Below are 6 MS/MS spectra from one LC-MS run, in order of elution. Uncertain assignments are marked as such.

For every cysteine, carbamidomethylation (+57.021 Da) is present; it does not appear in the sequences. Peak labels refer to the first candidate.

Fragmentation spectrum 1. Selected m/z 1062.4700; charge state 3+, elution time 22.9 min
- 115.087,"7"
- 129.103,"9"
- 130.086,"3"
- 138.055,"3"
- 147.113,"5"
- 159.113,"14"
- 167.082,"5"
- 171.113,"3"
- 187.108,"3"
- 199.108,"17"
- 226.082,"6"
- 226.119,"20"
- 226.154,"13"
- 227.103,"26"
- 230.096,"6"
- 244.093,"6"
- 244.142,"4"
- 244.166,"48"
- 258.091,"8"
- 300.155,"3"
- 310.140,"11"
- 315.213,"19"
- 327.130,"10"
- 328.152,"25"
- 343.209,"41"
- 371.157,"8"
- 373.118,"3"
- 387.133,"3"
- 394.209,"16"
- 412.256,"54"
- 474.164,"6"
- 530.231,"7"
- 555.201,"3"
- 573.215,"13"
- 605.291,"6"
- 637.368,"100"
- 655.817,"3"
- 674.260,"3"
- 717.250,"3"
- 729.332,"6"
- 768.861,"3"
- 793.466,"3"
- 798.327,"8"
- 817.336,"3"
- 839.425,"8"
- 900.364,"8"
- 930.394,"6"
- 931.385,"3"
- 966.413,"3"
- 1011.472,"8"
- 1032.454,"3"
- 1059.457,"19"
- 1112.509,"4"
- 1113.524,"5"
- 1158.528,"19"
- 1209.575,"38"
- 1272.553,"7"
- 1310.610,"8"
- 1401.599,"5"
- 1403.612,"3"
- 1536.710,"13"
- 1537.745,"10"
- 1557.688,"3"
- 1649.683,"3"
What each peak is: y1 +K = 147.113, y2 +P = 244.166, y4 +PA = 412.256, y6 +PQ = 637.368, y8 +SD = 839.425, y10 +GD = 1011.472, y11 +T = 1112.509, y12 +P = 1209.575, y12++ = 605.291, y13 +T = 1310.610, y13++ = 655.817, y15 +PE = 1536.710, y15++ = 768.861, b13 = 1401.599, b15 +TM(ox) = 1649.683, y1-H2O = 129.103, y1-NH3 = 130.086, y2-H2O = 226.154, int TP-CO = 171.113, int TP = 199.108, int NE-H2O = 226.082, int PQ = 226.119, int PE = 227.103, int NE = 244.093, int TPT = 300.155, int PET-H2O = 310.140, int PET = 328.152, int PTGD = 371.157, int PQPA = 394.209, int PTGDSD = 573.215
Sequence: ESNEANEANEANKTM(ox)PETPTGDSDPQPAPK
Chance of being right: 85%
Matched intensity: 65%; Protein: Sperm protein associated with the nucleus on the X chromosome B1 (SPANXB1, Q9NS25); Protein's organism: Homo sapiens

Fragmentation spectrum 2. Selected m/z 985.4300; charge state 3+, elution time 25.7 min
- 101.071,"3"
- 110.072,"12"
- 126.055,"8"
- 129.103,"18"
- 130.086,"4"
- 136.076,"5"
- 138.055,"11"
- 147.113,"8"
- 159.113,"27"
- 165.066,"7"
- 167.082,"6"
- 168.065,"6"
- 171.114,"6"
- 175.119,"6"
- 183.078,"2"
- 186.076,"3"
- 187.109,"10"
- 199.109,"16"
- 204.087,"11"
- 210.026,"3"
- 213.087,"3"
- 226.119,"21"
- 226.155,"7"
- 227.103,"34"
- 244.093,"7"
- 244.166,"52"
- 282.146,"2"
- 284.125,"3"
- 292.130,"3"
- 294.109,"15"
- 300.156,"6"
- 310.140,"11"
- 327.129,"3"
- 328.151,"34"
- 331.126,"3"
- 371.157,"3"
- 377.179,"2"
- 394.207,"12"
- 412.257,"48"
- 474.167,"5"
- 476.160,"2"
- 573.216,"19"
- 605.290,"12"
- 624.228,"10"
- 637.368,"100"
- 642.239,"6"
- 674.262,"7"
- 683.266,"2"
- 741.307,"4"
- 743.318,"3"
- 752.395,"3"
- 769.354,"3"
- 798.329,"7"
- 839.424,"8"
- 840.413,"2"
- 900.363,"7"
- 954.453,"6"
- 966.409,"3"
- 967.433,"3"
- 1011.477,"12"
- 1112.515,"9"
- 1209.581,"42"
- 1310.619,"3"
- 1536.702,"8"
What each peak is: y1 +K = 147.113, y2 +P = 244.166, y4 +PA = 412.257, y6 +PQ = 637.368, y7 +D = 752.395, y8 +S = 839.424, y9 +D = 954.453, y10 +G = 1011.477, y11 +T = 1112.515, y12 +P = 1209.581, y12++ = 605.290, y13 +T = 1310.619, b2 +NE = 244.093, y1-H2O = 129.103, y1-NH3 = 130.086, y2-H2O = 226.155, int TP-CO = 171.114, int TP = 199.109, int DP = 213.087, int PQ = 226.119, int PE = 227.103, int TPT-H2O = 282.146, int TPT = 300.156, int PET-H2O = 310.140, int PET = 328.151, int PTGD = 371.157, int PQPA = 394.207, int PTGDSD = 573.216, imm. Q = 101.071
Sequence: NEAN(deam)EANEANKTMPETPTGDSDPQPAPK
Chance of being right: 30%
Alternatives: NEANEANEAN(deam)KTMPETPTGDSDPQPAPK - 25%; NEANEAN(deam)EANKTMPETPTGDSDPQPAPK - 25%; NEANEANEANKTMPETPTGDSDPQPAPK via the M+1 peak - 5%
Protein: Sperm protein associated with the nucleus on the X chromosome B1 (SPANXB1, Q9NS25); Protein's organism: Homo sapiens

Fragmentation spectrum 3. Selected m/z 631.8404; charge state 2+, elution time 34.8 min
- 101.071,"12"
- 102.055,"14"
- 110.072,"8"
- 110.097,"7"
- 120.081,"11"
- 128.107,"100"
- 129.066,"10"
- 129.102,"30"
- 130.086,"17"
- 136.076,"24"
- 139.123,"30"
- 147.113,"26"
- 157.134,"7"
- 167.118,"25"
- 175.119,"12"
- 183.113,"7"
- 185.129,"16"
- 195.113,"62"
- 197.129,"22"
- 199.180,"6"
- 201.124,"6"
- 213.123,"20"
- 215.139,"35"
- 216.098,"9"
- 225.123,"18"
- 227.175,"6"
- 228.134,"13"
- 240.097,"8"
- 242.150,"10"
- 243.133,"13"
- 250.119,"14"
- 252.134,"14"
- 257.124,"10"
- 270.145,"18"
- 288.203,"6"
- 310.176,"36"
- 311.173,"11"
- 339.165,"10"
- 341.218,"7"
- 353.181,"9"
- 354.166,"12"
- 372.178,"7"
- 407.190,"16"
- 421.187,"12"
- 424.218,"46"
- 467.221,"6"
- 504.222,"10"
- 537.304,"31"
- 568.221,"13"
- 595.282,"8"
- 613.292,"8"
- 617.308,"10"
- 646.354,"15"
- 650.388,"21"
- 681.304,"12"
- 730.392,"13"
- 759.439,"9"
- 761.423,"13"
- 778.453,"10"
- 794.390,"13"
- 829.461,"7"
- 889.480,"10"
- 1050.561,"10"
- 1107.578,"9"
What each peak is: y1 +K = 147.113, y2 +Y = 310.176, y3 +N = 424.218, y4 +L = 537.304, y5 +L = 650.388, y6 +Q = 778.453, y9 +GSQ = 1050.561, y10 +G = 1107.578, b2 +(ac)-LG = 213.123, b3 +G = 270.145, b6 +SQQ = 613.292, y1-H2O = 129.102, y1-NH3 = 130.086, y3-NH3 = 407.190, y6-NH3 = 761.423, y7-NH3 = 889.480, b2-H2O = 195.113, b3-H2O = 252.134, b4-H2O = 339.165, b5-H2O = 467.221, b6-H2O = 595.282, a1 = 128.107, a2 = 185.129, a3 = 242.150, int LL-CO = 199.180, int SQ = 216.098, int LL = 227.175, int LN = 228.134, int QQ = 257.124, int LLN = 341.218, imm. Q = 101.071, imm. Y = 136.076
Sequence: (ac)-LGGSQQLLNYK
Chance of being right: 99%
Matched intensity: 61%; Protein: Semenogelin-2 (SEMG2, Q02383); Protein's organism: Homo sapiens

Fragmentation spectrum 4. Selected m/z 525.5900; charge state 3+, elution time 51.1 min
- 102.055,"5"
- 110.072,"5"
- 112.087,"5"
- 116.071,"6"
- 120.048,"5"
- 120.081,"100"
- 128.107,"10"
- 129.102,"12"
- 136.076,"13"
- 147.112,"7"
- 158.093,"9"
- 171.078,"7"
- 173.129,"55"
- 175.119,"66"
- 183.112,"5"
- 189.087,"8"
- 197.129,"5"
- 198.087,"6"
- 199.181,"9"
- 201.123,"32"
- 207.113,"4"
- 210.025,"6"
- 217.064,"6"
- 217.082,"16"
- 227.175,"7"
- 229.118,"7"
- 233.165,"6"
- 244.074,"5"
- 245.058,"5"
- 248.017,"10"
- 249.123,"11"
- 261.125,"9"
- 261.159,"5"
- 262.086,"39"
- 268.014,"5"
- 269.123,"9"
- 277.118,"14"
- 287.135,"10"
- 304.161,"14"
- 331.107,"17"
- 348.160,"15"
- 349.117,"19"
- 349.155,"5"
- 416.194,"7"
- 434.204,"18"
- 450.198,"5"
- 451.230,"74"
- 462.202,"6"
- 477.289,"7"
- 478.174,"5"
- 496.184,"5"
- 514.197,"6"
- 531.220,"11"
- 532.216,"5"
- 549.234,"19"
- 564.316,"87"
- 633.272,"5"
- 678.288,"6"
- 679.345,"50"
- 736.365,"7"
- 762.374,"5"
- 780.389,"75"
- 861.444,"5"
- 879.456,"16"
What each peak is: y1 +R = 175.119, y2 +E = 304.161, y3 +F = 451.230, y4 +I = 564.316, y5 +D = 679.345, y6 +T = 780.389, y7 +V = 879.456, b2 +SI = 201.123, b3 +M(ox) = 348.160, b4 +N = 462.202, b5 +S = 549.234, y1-NH3 = 158.093, y2-NH3 = 287.135, y3-NH3 = 434.204, y6-H2O = 762.374, y7-H2O = 861.444, b2-H2O = 183.112, b5-H2O = 531.220, b6-H2O = 678.288, a2 = 173.129, int TD-CO = 189.087, int TD = 217.082, int DI = 229.118, int IF-CO = 233.165, int FE-CO = 249.123, int IM(ox) = 261.125, int IF = 261.159, int M(ox)N = 262.086, int FE = 277.118, int M(ox)NS-H2O = 331.107, int M(ox)NS = 349.117, int M(ox)NSF = 496.184, imm. E = 102.055, imm. R-NH3 = 112.087, imm. F = 120.081
Sequence: SIM(ox)NSFVTDIFER
Chance of being right: 99%
Matched intensity: 81%; Protein: Histone H2B type 1-A (H2BC1, Q96A08); Protein's organism: Homo sapiens

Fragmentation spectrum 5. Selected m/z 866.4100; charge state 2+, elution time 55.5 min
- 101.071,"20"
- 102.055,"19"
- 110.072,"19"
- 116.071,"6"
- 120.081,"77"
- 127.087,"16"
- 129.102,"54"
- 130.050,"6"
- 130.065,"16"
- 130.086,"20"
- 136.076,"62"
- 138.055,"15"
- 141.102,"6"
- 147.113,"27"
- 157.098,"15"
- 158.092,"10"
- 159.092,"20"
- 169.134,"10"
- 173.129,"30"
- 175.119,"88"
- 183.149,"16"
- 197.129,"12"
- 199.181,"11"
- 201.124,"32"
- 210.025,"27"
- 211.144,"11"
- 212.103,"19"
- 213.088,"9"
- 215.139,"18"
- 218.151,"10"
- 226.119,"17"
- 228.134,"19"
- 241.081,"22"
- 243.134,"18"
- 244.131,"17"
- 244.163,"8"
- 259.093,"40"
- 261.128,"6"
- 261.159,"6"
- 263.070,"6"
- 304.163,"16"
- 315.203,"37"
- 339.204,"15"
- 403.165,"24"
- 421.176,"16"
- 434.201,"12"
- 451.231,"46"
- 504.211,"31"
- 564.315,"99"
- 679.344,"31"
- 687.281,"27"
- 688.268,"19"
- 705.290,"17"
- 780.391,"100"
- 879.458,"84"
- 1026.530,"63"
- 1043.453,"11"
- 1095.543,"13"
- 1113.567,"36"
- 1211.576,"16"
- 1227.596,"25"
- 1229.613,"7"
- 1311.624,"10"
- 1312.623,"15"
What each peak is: y1 +R = 175.119, y2 +E = 304.163, y3 +F = 451.231, y4 +I = 564.315, y5 +D = 679.344, y6 +T = 780.391, y7 +V = 879.458, y8 +F = 1026.530, y9 +S = 1113.567, y10 +N = 1227.596, y1-NH3 = 158.092, y3-NH3 = 434.201, y9-H2O = 1095.543, int SI-CO = 173.129, int SI = 201.124, int IF = 261.159, imm. E = 102.055, imm. F = 120.081
Sequence: (ac)-MSIMNSFVTDIFER
Chance of being right: 99%
Matched intensity: 48%; Protein: Histone H2B type 1-A (H2BC1, Q96A08); Protein's organism: Homo sapiens

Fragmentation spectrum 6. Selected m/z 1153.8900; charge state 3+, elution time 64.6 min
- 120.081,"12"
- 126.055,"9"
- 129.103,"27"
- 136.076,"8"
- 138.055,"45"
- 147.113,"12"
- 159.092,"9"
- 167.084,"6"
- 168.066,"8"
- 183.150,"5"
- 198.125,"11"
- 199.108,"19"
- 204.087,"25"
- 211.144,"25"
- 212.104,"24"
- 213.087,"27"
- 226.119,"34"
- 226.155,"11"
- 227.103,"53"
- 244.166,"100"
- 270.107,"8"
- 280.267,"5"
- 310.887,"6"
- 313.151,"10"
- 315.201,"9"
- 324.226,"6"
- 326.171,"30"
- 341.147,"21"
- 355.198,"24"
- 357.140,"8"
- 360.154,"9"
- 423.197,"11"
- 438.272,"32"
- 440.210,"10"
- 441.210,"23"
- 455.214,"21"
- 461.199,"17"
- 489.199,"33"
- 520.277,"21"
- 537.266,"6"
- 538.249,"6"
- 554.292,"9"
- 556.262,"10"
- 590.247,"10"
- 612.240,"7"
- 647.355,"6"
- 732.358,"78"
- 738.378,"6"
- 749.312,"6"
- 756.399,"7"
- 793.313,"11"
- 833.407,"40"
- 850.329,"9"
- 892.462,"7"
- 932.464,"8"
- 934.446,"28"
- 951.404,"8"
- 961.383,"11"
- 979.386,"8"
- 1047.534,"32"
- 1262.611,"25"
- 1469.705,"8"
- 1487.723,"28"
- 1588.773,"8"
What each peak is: y1 +K = 147.113, y2 +P = 244.166, y4 +FE = 520.277, y6 +PD = 732.358, y7 +T = 833.407, y8 +T = 934.446, y9 +L = 1047.534, y11 +SQ = 1262.611, y13 +PQ = 1487.723, y14 +T = 1588.773, b7 = 793.313, b8 +W = 979.386, y1-H2O = 129.103, y2-H2O = 226.155, y3-H2O = 355.198, y13-H2O = 1469.705, b8-H2O = 961.383, a8 = 951.404, int PL-CO = 183.150, int PQ-CO = 198.125, int TP = 199.108, int PL = 211.144, int NP = 212.104, int PD = 213.087, int PQ = 226.119, int PE = 227.103, int GPD = 270.107, int PQS = 313.151, int PLL = 324.226, int PEV = 326.171, int NPE = 341.147, int GPDS = 357.140, int PDF = 360.154, int PLLN = 438.272, int NPEV = 440.210, int PQSQ = 441.210, int PEVE = 455.214, int TPDF = 461.199, int PDFE = 489.199, int PQSQL = 554.292, int PEVET = 556.262, imm. F = 120.081, imm. Y = 136.076, imm. W = 159.092
Sequence: YGPDSSWWPLLNPEVETPQSQLTTPDFEPK via the M+1 peak
Chance of being right: 90%
Matched intensity: 83%

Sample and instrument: The sample was prepared from Homo sapiens. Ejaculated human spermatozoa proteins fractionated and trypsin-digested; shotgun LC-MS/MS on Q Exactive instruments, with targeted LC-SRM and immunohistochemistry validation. The sample: material: ejaculated spermatozoa. Method used for fragmentation: HCD.